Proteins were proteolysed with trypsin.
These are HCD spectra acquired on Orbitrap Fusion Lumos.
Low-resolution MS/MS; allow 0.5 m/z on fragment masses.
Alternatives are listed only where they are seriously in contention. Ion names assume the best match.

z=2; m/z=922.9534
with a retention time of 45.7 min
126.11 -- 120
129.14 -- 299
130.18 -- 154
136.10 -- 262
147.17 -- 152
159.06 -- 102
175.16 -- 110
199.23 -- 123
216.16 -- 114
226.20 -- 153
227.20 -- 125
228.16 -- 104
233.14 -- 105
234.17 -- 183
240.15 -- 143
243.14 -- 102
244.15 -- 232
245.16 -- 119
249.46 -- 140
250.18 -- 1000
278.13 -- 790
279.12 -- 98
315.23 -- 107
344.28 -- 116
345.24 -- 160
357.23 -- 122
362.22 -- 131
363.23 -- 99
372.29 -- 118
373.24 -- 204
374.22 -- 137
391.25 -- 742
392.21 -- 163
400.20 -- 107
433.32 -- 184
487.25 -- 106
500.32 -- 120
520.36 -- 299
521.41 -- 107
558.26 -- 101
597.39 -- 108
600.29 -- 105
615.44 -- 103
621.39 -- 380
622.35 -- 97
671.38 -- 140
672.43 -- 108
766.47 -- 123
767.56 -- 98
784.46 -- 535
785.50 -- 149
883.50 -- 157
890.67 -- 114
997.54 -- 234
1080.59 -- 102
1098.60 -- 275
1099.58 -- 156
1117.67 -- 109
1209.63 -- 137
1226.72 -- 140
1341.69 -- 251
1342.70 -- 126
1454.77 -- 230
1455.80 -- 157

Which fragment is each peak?
147.17 [y1+ +K]; 234.17 [y2+ +S]; 362.22 [y3+ +Q]; 433.32 [y4+ +A]; 520.36 [y5+ +S]; 621.39 [y6+ +T]; 784.46 [y7+ +Y]; 883.50 [y8+ +V]; 997.54 [y9+ +N]; 1098.60 [y10+ +T]; 1226.72 [y11+ +Q]; 1341.69 [y12+ +D]; 671.38 [y12++]; 1454.77 [y13+ +L]; 278.13 [b2+ +NY]; 391.25 [b3+ +I]; 129.14 [y1-H2O+]; 216.16 [y2-H2O+]; 344.28 [y3-H2O+]; 345.24 [y3-NH3+]; 766.47 [y7-H2O+]; 1080.59 [y10-H2O+]; 1209.63 [y11-NH3+]; 373.24 [b3-H2O+]; 487.25 [b4-NH3+]; 250.18 [a2+]; 136.10 [imm. Y]; 392.21 [b3+ isotope]; 521.41 [y5+ isotope]; 622.35 [y6+ isotope]; 785.50 [y7+ isotope]; 1099.58 [y10+ isotope]; 1342.70 [y12+ isotope]; 1455.80 [y13+ isotope]

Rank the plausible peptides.
NYILDQTNVYTSAQSK
Match probability: 99%
Runners-up: none

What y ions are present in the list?
y1, y2, y3, y4, y5, y6, y7, y8, y9, y10, y11, y12 and y13.